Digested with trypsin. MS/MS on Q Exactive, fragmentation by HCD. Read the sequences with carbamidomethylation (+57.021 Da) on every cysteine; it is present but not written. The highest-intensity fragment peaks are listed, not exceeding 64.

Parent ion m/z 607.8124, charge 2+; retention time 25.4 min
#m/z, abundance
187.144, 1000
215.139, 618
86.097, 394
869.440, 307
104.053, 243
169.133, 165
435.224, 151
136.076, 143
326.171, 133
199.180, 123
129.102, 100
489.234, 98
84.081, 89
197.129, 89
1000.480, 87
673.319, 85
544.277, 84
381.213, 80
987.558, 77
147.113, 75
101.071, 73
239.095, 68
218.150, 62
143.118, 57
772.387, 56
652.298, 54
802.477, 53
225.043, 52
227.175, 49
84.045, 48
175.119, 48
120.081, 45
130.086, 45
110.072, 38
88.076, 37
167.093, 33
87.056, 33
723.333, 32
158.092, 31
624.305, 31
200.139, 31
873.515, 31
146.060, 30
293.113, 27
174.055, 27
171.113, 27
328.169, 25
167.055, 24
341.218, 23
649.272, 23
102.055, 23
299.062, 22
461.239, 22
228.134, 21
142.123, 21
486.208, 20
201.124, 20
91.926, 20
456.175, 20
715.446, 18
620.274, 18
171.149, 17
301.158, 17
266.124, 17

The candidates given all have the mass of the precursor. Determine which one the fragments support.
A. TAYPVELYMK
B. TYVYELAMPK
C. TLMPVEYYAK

C, which is TLMPVEYYAK. The matched b and y ions number 1 for A, 1 for B and 10 for C.

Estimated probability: 99%
Annotated peaks:
mz,ion
84.045,imm(E-H2O)
84.081,imm(K-NH3)
86.097,imm(L/I)
102.055,imm(E)
104.053,imm(M)
129.102,y1-H2O+
130.086,y1-NH3+
136.076,imm(Y)
147.113,y1+
187.144,a2+
197.129,b2-H2O+
200.139,y2-H2O+
201.124,y2-NH3+
215.139,b2+
218.150,y2+
293.113,internal EY
326.171,internal PVE
328.169,b3-H2O+
381.213,y3+
435.224,y7++
456.175,internal EYY
489.234,internal PVEY
544.277,y4+
652.298,internal PVEYY
673.319,y5+
723.333,internal PVEYYA
772.387,y6+
869.440,y7+
1000.480,y8+